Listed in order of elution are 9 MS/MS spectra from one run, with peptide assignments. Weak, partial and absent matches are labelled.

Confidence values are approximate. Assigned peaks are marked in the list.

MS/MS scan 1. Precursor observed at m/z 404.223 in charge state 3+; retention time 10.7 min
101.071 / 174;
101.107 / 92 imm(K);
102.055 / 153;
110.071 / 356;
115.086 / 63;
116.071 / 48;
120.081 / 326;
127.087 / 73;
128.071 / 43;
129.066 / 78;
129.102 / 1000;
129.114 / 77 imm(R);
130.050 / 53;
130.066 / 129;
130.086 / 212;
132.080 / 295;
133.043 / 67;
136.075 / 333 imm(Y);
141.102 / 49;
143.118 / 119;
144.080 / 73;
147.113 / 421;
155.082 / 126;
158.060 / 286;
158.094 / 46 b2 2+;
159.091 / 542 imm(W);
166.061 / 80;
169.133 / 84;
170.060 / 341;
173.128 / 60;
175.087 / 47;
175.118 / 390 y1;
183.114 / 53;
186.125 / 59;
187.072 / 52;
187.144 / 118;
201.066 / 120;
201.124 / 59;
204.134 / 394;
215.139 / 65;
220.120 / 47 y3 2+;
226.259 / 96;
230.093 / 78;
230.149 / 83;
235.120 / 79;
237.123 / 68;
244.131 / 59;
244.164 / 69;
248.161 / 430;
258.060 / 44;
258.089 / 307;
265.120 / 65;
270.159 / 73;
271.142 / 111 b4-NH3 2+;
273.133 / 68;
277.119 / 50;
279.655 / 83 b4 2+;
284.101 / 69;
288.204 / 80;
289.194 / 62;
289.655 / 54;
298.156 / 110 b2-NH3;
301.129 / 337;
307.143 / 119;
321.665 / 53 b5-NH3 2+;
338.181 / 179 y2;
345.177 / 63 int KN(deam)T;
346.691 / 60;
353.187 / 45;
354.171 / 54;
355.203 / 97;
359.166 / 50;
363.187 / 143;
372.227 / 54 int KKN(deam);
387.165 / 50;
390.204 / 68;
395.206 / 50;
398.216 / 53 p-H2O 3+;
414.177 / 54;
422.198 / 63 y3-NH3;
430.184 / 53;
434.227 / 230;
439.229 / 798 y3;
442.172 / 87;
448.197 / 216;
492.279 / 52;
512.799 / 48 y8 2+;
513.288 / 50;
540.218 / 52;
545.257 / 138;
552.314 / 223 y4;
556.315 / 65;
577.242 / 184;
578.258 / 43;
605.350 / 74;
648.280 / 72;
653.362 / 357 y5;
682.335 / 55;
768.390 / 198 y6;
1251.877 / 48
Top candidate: WKKN(deam)TLTYR - high
Formula: C56H87N15O15
Calculated mass: 1209.6506 Da
Organism: Homo sapiens
Measured neutral mass: 1209.647 Da

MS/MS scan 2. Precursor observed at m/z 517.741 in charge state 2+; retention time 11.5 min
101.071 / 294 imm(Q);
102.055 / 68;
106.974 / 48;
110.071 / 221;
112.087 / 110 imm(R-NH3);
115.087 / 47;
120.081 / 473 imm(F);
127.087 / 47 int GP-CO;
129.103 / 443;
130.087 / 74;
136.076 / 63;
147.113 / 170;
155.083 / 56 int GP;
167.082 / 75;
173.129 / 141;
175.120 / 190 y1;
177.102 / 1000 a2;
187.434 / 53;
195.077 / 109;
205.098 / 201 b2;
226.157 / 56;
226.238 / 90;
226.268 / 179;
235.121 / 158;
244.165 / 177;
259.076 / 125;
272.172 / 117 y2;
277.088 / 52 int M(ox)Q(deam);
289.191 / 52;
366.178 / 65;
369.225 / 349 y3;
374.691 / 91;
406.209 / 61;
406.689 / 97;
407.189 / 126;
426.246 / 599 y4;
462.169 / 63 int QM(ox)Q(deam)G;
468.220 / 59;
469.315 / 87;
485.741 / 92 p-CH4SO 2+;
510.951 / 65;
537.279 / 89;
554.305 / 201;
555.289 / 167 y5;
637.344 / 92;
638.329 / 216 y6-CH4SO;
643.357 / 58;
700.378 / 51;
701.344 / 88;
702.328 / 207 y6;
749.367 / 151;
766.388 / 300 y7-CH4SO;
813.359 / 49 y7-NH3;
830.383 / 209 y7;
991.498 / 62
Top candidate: GFQM(ox)Q(deam)GPPR - medium; or GFQ(deam)M(ox)QGPPR - very low
Localization is not certain.
Organism: Homo sapiens
Measured neutral mass: 1033.467 Da

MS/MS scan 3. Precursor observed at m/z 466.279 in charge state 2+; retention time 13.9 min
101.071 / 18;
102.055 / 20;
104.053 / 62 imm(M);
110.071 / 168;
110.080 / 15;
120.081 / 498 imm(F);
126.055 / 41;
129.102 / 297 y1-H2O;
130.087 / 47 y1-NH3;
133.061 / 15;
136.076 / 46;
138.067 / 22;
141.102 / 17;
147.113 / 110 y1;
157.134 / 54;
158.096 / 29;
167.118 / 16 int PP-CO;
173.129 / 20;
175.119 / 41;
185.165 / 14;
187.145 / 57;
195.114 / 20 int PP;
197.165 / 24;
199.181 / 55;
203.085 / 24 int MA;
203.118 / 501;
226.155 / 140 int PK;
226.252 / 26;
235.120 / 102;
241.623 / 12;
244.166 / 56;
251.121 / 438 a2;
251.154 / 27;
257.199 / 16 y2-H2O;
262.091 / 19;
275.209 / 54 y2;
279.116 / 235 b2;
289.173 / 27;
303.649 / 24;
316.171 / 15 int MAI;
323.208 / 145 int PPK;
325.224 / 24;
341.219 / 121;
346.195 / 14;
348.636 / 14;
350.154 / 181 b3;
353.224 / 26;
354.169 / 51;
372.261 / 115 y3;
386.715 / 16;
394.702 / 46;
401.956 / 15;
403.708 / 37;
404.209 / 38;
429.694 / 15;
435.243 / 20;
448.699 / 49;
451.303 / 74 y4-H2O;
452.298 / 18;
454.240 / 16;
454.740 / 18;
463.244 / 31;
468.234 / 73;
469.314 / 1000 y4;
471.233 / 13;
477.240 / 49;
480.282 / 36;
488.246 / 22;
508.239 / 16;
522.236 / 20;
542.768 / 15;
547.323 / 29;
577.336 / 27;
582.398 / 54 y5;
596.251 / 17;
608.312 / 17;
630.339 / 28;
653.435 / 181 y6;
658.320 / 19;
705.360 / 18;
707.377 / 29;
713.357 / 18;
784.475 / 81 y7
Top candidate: FMAIPPKK - fairly high
Formula: C45H74N10O9S
Calculated mass: 930.5361 Da
Organism: Bos taurus
Measured neutral mass: 930.543 Da
Cleavage: one end was not made by the enzyme

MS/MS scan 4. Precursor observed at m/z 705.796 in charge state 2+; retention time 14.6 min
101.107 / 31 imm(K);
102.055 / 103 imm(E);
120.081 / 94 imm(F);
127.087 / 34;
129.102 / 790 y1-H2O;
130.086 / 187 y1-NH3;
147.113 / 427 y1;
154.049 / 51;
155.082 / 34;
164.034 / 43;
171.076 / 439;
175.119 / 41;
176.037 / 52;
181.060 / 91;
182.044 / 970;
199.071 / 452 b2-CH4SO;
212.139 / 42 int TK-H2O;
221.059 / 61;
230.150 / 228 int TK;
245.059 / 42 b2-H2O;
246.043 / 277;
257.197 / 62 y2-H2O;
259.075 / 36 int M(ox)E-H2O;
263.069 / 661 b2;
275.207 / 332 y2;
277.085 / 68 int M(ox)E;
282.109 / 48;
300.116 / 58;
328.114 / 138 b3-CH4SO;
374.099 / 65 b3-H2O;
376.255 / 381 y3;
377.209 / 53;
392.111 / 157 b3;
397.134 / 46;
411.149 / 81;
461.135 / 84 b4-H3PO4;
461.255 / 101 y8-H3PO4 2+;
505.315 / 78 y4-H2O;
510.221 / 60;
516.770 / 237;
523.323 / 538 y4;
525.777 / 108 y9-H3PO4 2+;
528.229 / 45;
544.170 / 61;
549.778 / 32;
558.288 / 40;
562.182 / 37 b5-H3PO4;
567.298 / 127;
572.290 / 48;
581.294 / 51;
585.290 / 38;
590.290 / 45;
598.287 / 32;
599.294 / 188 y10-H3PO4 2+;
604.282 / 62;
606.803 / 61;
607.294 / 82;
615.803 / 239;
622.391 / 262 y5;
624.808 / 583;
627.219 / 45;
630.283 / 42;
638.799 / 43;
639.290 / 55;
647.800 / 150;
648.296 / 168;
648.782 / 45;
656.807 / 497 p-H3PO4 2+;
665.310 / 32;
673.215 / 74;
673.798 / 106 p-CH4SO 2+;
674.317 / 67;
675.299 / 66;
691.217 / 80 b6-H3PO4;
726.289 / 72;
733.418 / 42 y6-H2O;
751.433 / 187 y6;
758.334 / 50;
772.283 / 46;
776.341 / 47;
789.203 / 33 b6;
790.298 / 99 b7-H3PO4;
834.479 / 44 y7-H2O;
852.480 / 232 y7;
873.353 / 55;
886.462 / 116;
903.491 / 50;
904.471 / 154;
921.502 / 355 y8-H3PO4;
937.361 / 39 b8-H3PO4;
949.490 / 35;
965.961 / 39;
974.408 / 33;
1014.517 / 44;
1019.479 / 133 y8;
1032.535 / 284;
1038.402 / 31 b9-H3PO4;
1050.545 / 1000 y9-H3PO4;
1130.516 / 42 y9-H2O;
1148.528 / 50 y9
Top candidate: DM(ox)ES(ph)TEVFTKK - fairly high
Formula: C56H92N13O25PS
Calculated mass: 1409.5786 Da
Organism: Bos taurus
Measured neutral mass: 1409.577 Da
Cleavage: one end was not made by the enzyme

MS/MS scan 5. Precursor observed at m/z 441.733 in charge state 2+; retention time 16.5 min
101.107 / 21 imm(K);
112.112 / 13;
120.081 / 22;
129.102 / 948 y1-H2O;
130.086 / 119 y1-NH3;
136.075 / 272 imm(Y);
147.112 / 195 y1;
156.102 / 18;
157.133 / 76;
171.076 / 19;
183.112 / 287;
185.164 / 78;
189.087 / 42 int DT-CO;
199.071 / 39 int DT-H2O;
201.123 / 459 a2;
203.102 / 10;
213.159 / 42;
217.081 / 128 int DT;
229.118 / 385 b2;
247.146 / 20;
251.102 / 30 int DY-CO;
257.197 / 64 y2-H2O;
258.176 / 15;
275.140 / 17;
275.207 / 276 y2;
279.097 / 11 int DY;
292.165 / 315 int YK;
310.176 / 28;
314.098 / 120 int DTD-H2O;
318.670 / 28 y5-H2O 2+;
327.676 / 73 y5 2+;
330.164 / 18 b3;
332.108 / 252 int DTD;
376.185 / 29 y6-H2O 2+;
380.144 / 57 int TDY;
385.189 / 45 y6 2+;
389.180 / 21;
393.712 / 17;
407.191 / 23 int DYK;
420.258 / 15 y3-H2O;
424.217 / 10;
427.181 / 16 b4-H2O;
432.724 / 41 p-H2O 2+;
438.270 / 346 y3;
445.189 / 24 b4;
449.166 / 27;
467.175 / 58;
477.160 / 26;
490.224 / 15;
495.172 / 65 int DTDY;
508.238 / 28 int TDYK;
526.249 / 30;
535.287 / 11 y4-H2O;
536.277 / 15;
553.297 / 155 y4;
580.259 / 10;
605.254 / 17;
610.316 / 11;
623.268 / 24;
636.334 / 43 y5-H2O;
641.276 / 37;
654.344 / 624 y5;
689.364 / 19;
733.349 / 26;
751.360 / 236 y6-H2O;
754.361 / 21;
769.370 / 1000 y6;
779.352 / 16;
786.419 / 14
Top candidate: LDTDYKK - high
Formula: C39H63N9O14
Calculated mass: 881.4494 Da
Organism: Bos taurus
Measured neutral mass: 881.451 Da
Cleavage: one end was not made by the enzyme

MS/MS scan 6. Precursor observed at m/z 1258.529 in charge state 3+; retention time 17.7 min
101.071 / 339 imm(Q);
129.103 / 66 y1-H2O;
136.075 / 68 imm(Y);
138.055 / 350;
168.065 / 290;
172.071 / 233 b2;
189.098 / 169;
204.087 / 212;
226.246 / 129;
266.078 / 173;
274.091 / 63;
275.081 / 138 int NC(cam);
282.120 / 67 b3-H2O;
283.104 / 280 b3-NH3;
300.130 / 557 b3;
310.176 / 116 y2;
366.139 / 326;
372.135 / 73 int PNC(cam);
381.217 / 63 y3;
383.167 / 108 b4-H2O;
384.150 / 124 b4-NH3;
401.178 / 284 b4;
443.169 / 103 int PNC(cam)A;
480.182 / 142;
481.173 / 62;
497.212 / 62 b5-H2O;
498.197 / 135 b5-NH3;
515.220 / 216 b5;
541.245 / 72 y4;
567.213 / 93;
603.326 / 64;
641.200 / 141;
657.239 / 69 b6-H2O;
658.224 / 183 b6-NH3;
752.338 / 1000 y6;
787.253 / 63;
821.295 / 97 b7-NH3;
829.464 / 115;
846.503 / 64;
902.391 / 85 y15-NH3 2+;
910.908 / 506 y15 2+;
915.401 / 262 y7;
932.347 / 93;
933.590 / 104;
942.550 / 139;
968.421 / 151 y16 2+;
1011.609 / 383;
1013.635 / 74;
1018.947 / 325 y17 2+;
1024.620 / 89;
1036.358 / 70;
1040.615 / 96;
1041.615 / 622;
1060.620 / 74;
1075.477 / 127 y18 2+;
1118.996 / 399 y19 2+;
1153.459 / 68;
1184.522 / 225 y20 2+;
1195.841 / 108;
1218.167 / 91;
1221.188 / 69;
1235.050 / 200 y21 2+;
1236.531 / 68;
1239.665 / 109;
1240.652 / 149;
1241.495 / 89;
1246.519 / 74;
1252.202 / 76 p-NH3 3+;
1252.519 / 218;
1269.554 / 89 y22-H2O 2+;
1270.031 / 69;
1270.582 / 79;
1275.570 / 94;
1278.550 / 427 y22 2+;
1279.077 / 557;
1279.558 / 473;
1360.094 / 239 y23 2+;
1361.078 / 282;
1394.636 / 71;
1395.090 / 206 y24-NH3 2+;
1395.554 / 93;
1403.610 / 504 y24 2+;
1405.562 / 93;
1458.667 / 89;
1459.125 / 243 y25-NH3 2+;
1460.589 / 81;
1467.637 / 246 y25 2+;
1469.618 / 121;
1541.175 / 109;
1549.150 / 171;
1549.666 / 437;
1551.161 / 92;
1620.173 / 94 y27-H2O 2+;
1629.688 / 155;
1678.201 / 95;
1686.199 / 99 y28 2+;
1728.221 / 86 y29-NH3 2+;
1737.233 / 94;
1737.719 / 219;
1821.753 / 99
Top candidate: NGQTNC(cam)YQSYSTMSITDC(cam)RETGSSKYPNC(cam)AYK at M+2 - fairly high; or NGQTNC(cam)YQ(deam)SYSTMSITDC(cam)RETGSSKYPNC(cam)AYK at M+1 - very low
A deamidated peptide is hard to tell from a heavier isotope of the unmodified one.
Formula: C154H235N45O58S4
Calculated mass: 3770.5705 Da
Organism: Bos taurus
Measured neutral mass: 3772.565 Da (M+2 peak)

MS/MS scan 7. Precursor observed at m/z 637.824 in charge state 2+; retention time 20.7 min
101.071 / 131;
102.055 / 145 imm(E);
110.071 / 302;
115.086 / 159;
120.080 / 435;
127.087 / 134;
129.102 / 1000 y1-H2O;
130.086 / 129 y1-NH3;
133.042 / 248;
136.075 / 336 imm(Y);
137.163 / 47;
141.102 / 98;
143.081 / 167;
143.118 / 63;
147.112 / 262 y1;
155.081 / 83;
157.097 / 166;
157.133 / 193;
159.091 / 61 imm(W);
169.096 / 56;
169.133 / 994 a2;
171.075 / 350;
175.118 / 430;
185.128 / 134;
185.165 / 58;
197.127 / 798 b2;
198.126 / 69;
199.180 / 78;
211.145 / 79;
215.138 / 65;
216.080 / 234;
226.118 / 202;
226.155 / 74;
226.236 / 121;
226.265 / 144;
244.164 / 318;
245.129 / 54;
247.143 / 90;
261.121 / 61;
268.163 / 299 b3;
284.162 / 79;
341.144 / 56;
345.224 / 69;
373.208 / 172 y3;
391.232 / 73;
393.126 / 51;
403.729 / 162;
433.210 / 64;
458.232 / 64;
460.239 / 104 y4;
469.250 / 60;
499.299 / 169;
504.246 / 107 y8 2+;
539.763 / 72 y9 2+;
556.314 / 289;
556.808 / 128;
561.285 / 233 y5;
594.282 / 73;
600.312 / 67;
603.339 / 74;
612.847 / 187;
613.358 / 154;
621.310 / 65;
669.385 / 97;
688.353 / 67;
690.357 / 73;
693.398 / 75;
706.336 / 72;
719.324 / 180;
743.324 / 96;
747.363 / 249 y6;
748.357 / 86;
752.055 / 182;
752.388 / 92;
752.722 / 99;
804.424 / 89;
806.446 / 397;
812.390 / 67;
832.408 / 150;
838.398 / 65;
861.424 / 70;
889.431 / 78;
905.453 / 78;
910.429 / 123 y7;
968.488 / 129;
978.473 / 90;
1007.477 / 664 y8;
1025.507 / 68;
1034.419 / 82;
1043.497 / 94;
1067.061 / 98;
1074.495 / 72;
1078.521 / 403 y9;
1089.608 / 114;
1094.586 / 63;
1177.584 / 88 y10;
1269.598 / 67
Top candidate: PVAPYWTSPEK - high
Formula: C61H87N13O17
Calculated mass: 1273.6343 Da
Organism: Homo sapiens
Measured neutral mass: 1273.633 Da
Cleavage: one end was not made by the enzyme

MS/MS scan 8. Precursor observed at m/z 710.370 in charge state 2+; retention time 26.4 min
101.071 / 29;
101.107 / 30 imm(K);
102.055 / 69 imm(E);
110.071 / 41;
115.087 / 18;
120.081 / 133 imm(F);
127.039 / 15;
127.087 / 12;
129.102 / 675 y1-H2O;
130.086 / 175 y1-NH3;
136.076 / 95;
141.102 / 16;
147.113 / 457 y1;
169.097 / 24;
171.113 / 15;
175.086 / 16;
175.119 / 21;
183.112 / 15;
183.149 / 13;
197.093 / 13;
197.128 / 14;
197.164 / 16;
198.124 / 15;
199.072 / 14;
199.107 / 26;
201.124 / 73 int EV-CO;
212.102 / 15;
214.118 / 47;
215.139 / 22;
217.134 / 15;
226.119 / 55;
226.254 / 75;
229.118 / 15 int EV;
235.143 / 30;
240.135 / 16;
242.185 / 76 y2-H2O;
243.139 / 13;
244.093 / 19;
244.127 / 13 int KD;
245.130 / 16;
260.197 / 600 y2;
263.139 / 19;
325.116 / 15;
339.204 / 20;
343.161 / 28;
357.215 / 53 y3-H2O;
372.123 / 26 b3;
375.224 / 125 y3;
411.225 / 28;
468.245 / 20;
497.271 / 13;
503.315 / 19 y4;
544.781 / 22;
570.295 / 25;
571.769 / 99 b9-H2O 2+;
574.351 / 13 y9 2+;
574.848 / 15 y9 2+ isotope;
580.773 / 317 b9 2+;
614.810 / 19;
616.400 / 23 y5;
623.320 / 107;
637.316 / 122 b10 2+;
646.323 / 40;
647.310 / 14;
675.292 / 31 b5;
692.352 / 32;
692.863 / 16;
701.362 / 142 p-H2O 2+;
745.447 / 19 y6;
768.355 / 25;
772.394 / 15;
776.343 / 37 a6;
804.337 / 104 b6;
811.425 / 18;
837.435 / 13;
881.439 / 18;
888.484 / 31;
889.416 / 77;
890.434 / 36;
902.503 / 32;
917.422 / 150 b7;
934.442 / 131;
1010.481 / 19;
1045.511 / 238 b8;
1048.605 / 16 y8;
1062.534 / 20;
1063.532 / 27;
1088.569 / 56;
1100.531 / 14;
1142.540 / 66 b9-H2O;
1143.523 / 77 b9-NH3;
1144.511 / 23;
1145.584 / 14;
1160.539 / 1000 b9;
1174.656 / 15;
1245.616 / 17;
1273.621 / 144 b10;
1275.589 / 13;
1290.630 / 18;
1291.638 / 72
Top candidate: C(pyrocam)EVFRELKDLK - medium
Measured neutral mass: 1418.725 Da

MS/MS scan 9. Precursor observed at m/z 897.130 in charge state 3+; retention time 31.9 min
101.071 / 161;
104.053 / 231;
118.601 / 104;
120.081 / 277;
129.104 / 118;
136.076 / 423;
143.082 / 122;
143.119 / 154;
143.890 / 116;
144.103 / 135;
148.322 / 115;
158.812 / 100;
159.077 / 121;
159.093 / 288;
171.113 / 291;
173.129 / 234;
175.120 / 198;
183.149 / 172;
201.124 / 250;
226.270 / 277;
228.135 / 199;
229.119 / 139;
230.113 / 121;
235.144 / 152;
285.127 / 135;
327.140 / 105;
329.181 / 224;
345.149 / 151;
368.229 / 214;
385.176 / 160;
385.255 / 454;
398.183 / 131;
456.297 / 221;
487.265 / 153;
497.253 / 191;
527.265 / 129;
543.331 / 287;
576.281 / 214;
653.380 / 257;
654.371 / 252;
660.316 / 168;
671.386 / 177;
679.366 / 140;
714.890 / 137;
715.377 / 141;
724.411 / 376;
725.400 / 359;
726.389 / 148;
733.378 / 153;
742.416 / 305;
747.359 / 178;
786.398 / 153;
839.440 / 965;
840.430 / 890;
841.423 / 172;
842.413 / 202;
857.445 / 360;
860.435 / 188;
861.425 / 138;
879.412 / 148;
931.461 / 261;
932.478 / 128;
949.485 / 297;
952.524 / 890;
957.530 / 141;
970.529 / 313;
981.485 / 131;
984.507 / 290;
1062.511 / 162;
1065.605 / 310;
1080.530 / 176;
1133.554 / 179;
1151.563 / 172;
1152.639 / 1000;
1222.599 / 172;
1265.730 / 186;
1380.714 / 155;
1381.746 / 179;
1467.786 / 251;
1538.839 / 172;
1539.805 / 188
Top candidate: unassigned
Measured neutral mass: 2688.368 Da

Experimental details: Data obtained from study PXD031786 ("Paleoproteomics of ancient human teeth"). Source species: Homo sapiens. The sample: material: ancient tooth. The proteins underwent trypsin digestion. These spectra were measured on Orbitrap Exploris 480.